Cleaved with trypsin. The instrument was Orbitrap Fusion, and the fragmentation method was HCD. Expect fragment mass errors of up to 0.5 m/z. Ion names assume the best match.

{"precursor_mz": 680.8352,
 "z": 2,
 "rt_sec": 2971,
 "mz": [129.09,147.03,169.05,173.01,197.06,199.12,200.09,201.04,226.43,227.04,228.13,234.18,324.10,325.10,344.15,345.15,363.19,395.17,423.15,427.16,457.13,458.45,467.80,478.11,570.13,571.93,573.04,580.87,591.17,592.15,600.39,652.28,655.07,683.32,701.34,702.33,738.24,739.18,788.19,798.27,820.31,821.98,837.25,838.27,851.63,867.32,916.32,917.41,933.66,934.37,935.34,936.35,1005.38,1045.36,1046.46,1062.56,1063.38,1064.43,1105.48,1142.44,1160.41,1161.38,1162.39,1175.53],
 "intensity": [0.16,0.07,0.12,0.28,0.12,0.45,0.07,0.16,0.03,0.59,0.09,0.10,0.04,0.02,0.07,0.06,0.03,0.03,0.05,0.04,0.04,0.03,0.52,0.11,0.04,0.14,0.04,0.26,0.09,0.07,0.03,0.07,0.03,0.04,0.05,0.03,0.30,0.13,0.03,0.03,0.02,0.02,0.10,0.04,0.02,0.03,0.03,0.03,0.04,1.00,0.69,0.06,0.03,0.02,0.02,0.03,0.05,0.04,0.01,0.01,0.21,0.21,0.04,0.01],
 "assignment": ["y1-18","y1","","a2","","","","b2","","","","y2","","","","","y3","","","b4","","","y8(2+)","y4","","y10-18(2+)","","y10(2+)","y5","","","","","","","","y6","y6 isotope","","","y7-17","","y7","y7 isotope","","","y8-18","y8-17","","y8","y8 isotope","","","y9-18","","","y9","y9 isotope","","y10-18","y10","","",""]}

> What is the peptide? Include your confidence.
AEPEPVFIDESK (confidence 0.99)